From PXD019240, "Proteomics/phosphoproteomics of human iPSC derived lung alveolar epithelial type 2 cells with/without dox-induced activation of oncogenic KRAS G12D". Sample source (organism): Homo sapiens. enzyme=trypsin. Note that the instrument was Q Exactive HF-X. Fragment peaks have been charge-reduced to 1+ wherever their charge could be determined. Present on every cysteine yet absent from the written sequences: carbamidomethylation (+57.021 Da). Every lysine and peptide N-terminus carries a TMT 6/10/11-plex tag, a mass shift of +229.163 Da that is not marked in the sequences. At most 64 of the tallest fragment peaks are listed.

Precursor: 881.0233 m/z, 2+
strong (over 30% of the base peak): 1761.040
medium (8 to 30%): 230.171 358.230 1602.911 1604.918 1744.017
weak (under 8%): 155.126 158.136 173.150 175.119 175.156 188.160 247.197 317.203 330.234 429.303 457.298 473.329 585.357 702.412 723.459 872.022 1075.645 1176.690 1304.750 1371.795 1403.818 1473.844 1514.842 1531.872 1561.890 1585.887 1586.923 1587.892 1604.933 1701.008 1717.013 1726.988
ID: QVQTSQKNTLR (99%)
Formula: C69[13C]8H135N21[15N]2O23; Error: +0.6 ppm; Explained intensity: 61%; Backbone bonds with an ion: 6 of 10; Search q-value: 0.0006; From protein: Desmoplakin (DSP, P15924); Order not shown by the fragments: S5-T9
Peak assignments:
- y1, 175.12
- whole tag, 230.17
- a1, 330.23
- b1, 358.23
- a2, 429.30
- b2, 457.30
- b3, 585.36
- y10^2, 702.41
- precursor-18^2, 872.02
- y7, 1075.65
- y8, 1176.69
- y9, 1304.75
- y10, 1403.82
- b9, 1473.84
- b10, 1586.92
- precursor, 1761.04